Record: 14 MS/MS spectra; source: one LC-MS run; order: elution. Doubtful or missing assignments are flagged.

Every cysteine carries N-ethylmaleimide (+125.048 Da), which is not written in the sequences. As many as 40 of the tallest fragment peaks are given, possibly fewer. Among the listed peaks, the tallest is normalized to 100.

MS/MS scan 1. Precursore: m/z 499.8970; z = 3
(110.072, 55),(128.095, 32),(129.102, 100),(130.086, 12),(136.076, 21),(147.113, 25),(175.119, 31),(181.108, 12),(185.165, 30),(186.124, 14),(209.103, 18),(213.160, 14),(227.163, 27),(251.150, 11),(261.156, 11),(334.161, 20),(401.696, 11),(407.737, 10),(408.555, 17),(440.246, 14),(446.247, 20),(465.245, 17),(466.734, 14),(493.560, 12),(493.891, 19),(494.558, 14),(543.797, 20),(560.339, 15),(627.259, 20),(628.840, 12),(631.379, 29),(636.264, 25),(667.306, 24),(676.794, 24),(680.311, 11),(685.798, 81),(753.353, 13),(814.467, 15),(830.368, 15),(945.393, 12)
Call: HASQKDYSDGFGGK via the M+1 peak
How sure: 99%
Not ruled out: none
Fragment matches:
m/z 110.072: immonium H
m/z 129.102: y1-H2O
m/z 130.086: y1-NH3
m/z 136.076: immonium Y
m/z 147.113: y1
m/z 181.108: a2
m/z 186.124: y2-H2O
m/z 209.103: b2
m/z 261.156: y3
m/z 334.161: b6(2+)
m/z 465.245: y5
m/z 493.560: precursor-H2O(3+)
m/z 493.891: precursor-NH3(3+)
m/z 680.311: y13(2+)
m/z 945.393: y9

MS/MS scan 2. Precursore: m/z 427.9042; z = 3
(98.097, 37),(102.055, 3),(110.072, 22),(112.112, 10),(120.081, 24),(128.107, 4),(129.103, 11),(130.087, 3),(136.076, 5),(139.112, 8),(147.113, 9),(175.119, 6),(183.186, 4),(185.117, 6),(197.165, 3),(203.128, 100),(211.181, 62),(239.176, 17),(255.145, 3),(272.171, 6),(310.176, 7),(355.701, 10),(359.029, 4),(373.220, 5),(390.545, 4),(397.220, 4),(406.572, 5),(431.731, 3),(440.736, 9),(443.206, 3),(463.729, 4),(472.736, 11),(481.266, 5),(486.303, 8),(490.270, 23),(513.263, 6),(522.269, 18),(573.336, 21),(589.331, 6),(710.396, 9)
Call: (+26.02)-LVVSM(+15.99)HSLTPR
How sure: 80%
Not ruled out: none
Fragment matches:
m/z 110.072: immonium H
m/z 112.112: a1
m/z 175.119: y1
m/z 211.181: a2
m/z 239.176: b2
m/z 255.145: y2-NH3
m/z 272.171: y2
m/z 355.701: y6(2+)
m/z 373.220: y3
m/z 406.572: precursor-CH4SO(3+)
m/z 440.736: y8-CH4SO(2+)
m/z 463.729: y8-H2O(2+)
m/z 472.736: y8(2+)
m/z 486.303: y4
m/z 490.270: y9-CH4SO(2+)
m/z 513.263: y9-H2O(2+)
m/z 522.269: y9(2+)
m/z 573.336: y5
m/z 710.396: y6

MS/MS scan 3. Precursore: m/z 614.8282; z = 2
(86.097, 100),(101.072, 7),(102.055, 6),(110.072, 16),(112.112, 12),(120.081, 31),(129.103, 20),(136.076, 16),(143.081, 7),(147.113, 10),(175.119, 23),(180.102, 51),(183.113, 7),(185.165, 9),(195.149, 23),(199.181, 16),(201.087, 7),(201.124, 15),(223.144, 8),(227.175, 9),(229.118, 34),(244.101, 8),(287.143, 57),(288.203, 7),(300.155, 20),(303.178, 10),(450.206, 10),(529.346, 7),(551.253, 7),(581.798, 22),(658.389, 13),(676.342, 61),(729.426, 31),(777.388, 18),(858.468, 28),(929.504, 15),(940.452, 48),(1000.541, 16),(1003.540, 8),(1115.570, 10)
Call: LDAAEAQ(+0.98)QLLR
How sure: 95%
Not ruled out: none
Fragment matches:
m/z 86.097: immonium L/I
m/z 101.072: immonium Q
m/z 102.055: immonium E
m/z 175.119: y1
m/z 201.124: a2
m/z 229.118: b2
m/z 288.203: y2
m/z 300.155: b3
m/z 529.346: y4
m/z 658.389: y5
m/z 729.426: y6
m/z 858.468: y7
m/z 929.504: y8
m/z 1000.541: y9
m/z 1115.570: y10

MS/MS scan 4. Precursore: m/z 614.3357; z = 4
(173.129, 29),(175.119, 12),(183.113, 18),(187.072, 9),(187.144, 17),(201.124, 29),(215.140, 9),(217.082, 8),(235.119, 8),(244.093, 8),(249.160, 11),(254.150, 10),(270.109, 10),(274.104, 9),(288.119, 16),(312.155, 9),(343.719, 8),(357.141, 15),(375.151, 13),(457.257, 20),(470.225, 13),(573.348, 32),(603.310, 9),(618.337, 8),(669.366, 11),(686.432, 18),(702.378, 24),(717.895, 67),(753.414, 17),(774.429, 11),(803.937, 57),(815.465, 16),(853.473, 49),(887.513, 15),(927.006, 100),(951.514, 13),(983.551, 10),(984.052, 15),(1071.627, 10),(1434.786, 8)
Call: ISADTIFVTAPHEASGGIIGVNRK via the M+1 peak
How sure: 90%
Not ruled out: none
Fragment matches:
m/z 173.129: a2
m/z 183.113: b2-H2O
m/z 187.072: internal-AD
m/z 187.144: internal-TI-CO
m/z 201.124: b2
m/z 215.140: internal-TI
m/z 217.082: internal-DT
m/z 235.119: internal-PH
m/z 254.150: b3-H2O
m/z 270.109: internal-ADT-H2O
m/z 274.104: internal-SAD
m/z 288.119: internal-ADT
m/z 343.719: y6(2+)
m/z 375.151: internal-SADT
m/z 470.225: b5-H2O
m/z 573.348: y5
m/z 618.337: y18(3+)
m/z 669.366: y13(2+)
m/z 686.432: y6
m/z 717.895: y14(2+)
m/z 753.414: y15(2+)
m/z 803.937: y16(2+)
m/z 853.473: y17(2+)
m/z 927.006: y18(2+)
m/z 983.551: y19(2+)
m/z 984.052: y19(2+) isotope
m/z 1071.627: y11
m/z 1434.786: y14

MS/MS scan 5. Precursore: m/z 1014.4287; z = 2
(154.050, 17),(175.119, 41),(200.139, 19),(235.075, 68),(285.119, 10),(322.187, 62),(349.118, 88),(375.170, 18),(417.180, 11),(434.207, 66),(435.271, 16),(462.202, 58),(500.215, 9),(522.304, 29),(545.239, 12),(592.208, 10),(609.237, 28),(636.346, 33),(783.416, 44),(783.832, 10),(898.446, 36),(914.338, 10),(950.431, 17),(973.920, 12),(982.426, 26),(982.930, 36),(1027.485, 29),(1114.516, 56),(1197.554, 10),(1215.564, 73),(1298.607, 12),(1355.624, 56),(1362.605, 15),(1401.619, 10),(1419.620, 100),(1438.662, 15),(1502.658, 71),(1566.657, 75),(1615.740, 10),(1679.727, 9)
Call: SM(+15.99)NIMGM(+31.99)TSEDFNSIFR
How sure: 65%
Not ruled out: SM(+15.99)NIM(+31.99)GMTSEDFNSIFR, 20%
Fragment matches (top candidate):
m/z 175.119: y1
m/z 235.075: b2
m/z 285.119: b3-CH4SO
m/z 322.187: y2
m/z 349.118: b3
m/z 375.170: internal-M(+15.99)NI
m/z 434.207: a4
m/z 435.271: y3
m/z 462.202: b4
m/z 522.304: y4
m/z 636.346: y5
m/z 783.416: y6
m/z 783.832: y13(2+)
m/z 898.446: y7
m/z 914.338: b8
m/z 982.426: precursor-CH4SO(2+)
m/z 982.930: precursor-CH4SO(2+) isotope
m/z 1027.485: y8
m/z 1114.516: y9
m/z 1197.554: y10-H2O
m/z 1215.564: y10
m/z 1566.657: y13
m/z 1679.727: y14

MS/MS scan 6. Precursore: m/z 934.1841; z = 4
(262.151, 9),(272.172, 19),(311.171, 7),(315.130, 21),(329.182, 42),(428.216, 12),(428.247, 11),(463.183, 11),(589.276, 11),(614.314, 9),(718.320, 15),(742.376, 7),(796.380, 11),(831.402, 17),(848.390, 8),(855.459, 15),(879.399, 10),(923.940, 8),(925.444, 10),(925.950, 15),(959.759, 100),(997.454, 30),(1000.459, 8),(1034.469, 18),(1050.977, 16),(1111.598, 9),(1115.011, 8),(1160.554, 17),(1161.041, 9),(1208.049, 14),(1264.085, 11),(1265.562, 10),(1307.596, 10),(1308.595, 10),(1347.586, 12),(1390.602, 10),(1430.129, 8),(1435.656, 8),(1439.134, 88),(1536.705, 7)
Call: SLQVDAQLPSYDWQTEAEHEDDIHKFSEQASK via the M+2 peak
How sure: 90%
Not ruled out: none
Fragment matches:
m/z 311.171: b3-H2O
m/z 315.130: internal-DAQ
m/z 329.182: b3
m/z 428.216: internal-DAQL
m/z 428.247: b4
m/z 463.183: internal-PSYD
m/z 614.314: b6
m/z 742.376: b7
m/z 796.380: y7
m/z 855.459: b8
m/z 959.759: y24(3+)
m/z 997.454: y25(3+)
m/z 1000.459: y17(2+)
m/z 1050.977: y18(2+)
m/z 1115.011: y19(2+)
m/z 1208.049: y20(2+)
m/z 1265.562: y21(2+)
m/z 1390.602: y23(2+)
m/z 1430.129: y24-H2O(2+)
m/z 1439.134: y24(2+)

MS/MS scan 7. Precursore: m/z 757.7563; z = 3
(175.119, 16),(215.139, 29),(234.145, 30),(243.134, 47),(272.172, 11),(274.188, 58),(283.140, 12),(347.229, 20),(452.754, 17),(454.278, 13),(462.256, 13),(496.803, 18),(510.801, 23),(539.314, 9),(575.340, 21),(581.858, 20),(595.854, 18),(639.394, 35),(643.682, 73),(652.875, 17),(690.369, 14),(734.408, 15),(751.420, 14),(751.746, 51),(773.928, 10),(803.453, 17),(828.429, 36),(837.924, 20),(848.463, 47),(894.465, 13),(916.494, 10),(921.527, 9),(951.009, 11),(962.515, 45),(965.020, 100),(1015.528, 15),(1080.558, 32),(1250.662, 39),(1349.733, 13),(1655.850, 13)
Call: ELVPGDIVHLNVGDRVPADVR via the M+1 peak
How sure: 85%
Not ruled out: none
Fragment matches:
m/z 175.119: y1
m/z 215.139: a2
m/z 243.134: b2
m/z 274.188: y2
m/z 643.682: y18(3+)
m/z 751.746: precursor-NH3(3+)
m/z 773.928: y14(2+)
m/z 848.463: b16-H2O(2+)
m/z 916.494: y17(2+)
m/z 965.020: y18(2+)

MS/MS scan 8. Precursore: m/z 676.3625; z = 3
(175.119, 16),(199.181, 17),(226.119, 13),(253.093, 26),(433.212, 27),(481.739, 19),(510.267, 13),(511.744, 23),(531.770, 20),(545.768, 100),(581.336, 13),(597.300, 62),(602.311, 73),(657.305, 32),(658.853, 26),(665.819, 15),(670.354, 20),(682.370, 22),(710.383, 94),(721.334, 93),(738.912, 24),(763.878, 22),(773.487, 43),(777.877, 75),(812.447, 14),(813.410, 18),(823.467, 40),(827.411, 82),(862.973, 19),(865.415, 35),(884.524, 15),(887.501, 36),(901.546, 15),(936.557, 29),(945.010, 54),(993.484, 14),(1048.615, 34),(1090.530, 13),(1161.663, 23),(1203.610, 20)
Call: HDVDREIPQLILSYATR via the M+1 peak
How sure: 99%
Not ruled out: none
Fragment matches:
m/z 175.119: y1
m/z 226.119: internal-PQ
m/z 253.093: b2
m/z 433.212: b7(2+)
m/z 481.739: b8(2+)
m/z 510.267: y4
m/z 545.768: b9(2+)
m/z 581.336: y10(2+)
m/z 597.300: y5
m/z 602.311: b10(2+)
m/z 658.853: b11(2+)
m/z 670.354: precursor-NH3(3+)
m/z 710.383: y6
m/z 823.467: y7
m/z 865.415: b7
m/z 887.501: y15(2+)
m/z 936.557: y8
m/z 945.010: y16(2+)
m/z 1090.530: b9
m/z 1161.663: y10
m/z 1203.610: b10

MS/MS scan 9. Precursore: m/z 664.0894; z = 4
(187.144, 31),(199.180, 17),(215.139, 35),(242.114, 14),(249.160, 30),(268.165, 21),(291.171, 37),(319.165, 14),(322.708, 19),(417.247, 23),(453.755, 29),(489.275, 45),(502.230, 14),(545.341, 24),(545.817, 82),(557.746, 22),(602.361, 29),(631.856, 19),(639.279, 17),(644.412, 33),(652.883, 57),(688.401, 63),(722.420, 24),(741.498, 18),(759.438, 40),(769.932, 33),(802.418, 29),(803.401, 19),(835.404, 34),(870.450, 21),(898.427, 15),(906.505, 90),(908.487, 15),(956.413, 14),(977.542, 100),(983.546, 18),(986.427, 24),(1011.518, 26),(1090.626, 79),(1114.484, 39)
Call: ASTM(+15.99)LEHEAQYATILAFDVKIER via the M+1 peak
How sure: 95%
Not ruled out: none
Fragment matches:
m/z 187.144: internal-TI-CO
m/z 215.139: internal-TI
m/z 242.114: b3-H2O
m/z 322.708: y5(2+)
m/z 417.247: y3
m/z 453.755: y7(2+)
m/z 489.275: y8(2+)
m/z 502.230: b5-H2O
m/z 545.341: y4
m/z 545.817: y9(2+)
m/z 557.746: b10(2+)
m/z 602.361: y10(2+)
m/z 639.279: b11(2+)
m/z 644.412: y5
m/z 652.883: y11(2+)
m/z 688.401: y12(2+)
m/z 759.438: y6
m/z 769.932: y13(2+)
m/z 906.505: y7
m/z 977.542: y8
m/z 986.427: b9
m/z 1090.626: y9
m/z 1114.484: b10

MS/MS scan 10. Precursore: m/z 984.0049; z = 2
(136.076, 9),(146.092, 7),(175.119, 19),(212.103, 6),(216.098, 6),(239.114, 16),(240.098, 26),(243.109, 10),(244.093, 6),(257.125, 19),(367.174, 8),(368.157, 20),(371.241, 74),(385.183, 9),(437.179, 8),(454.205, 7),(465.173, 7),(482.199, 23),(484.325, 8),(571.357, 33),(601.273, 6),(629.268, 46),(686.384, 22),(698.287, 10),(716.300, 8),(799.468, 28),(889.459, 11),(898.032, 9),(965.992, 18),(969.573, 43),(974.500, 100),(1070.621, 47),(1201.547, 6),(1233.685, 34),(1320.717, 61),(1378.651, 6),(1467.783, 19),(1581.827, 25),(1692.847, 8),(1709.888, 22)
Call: QQQNFSYTGILDSIPVR via the M+1 peak
How sure: 99%
Not ruled out: none
Fragment matches:
m/z 136.076: immonium Y
m/z 175.119: y1
m/z 239.114: b2-H2O
m/z 240.098: b2-NH3
m/z 243.109: internal-QN
m/z 257.125: b2
m/z 367.174: b3-H2O
m/z 368.157: b3-NH3
m/z 371.241: y3
m/z 385.183: b3
m/z 482.199: b4-NH3
m/z 484.325: y4
m/z 571.357: y5
m/z 629.268: b5-NH3
m/z 686.384: y6
m/z 716.300: b6-NH3
m/z 799.468: y7
m/z 969.573: y9
m/z 974.500: precursor-H2O(2+)
m/z 1070.621: y10
m/z 1233.685: y11
m/z 1320.717: y12
m/z 1467.783: y13
m/z 1581.827: y14
m/z 1709.888: y15

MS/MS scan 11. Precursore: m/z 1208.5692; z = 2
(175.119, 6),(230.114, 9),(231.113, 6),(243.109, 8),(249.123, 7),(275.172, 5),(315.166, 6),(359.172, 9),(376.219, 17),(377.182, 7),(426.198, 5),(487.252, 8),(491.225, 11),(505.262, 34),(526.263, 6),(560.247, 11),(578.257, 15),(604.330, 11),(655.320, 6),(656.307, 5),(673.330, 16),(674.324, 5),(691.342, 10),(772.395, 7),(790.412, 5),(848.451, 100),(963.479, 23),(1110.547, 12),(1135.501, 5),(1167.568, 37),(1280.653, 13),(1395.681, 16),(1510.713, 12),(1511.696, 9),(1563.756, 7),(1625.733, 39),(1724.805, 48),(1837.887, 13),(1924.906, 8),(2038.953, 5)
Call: FTQNSIVDDDLGFDPFVETQK via the M+1 peak
How sure: 99%
Not ruled out: none
Fragment matches:
m/z 230.114: internal-TQ
m/z 231.113: b2-H2O
m/z 243.109: internal-QN
m/z 249.123: b2
m/z 275.172: y2
m/z 315.166: internal-NSI
m/z 359.172: b3-H2O
m/z 376.219: y3
m/z 377.182: b3
m/z 487.252: y4-H2O
m/z 491.225: b4
m/z 505.262: y4
m/z 560.247: b5-H2O
m/z 578.257: b5
m/z 604.330: y5
m/z 673.330: b6-H2O
m/z 691.342: b6
m/z 772.395: b7-H2O
m/z 790.412: b7
m/z 848.451: y7
m/z 963.479: y8
m/z 1110.547: y9
m/z 1135.501: b10
m/z 1167.568: y10
m/z 1280.653: y11
m/z 1395.681: y12
m/z 1510.713: y13
m/z 1625.733: y14
m/z 1724.805: y15
m/z 1837.887: y16
m/z 1924.906: y17
m/z 2038.953: y18

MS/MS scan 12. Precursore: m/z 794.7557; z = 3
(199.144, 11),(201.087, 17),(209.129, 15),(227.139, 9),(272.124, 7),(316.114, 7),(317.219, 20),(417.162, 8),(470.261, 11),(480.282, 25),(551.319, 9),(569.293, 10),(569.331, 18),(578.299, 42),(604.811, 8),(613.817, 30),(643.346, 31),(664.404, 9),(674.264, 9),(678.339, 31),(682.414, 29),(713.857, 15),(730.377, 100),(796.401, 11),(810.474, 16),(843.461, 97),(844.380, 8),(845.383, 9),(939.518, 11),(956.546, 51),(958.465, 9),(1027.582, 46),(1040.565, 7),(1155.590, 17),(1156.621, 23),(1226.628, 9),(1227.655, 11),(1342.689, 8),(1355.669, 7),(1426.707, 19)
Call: no peptide assigned

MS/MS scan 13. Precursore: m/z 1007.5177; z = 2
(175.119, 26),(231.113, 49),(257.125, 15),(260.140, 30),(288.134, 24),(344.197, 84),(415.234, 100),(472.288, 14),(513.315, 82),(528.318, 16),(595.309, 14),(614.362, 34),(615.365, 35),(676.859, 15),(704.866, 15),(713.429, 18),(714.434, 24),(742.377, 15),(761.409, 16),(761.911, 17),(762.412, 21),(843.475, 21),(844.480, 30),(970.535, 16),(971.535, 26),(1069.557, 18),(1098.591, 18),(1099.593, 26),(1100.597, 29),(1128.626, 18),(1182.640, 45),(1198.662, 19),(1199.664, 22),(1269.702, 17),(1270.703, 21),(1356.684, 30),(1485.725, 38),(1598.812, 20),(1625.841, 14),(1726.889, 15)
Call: (+26.02)-NFTNDTLLDVLFYTSPK
How sure: 35%
Not ruled out: none
Fragment matches:
m/z 260.140: a2
m/z 288.134: b2
m/z 595.309: y5
m/z 742.377: y6
m/z 1069.557: y9
m/z 1182.640: y10
m/z 1625.841: y14
m/z 1726.889: y15

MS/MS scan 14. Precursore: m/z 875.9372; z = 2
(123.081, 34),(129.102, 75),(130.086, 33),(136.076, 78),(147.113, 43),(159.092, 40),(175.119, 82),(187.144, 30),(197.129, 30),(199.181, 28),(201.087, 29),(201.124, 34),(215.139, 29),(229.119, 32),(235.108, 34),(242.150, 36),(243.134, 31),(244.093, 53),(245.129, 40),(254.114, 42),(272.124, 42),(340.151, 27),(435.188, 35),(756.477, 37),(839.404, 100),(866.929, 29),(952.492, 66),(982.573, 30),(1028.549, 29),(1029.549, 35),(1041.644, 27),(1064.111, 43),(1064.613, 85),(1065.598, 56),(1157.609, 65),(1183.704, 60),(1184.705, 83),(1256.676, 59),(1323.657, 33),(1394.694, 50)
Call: QDIAEELLGW(+31.99)FLER
How sure: 35%
Not ruled out: none
Fragment matches:
m/z 159.092: immonium W
m/z 175.119: y1
m/z 244.093: b2
m/z 340.151: b3-NH3
m/z 839.404: y6
m/z 866.929: precursor-H2O(2+)
m/z 952.492: y7
m/z 1323.657: y10
m/z 1394.694: y11

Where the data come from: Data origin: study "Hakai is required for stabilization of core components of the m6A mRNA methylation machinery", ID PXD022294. The sample comes from Drosophila melanogaster. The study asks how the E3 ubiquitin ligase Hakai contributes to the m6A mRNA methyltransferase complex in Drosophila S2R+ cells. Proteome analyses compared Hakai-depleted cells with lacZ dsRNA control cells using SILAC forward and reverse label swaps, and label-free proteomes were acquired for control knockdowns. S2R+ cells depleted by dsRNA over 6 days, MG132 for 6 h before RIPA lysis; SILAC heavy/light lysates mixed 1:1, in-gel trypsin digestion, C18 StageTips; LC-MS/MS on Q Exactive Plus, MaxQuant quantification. Experimental condition: strain: S2R+; material: cells; genotype: control knockdown (lacZ dsRNA). Digestion protease: trypsin. These are HCD spectra acquired on Q Exactive Plus.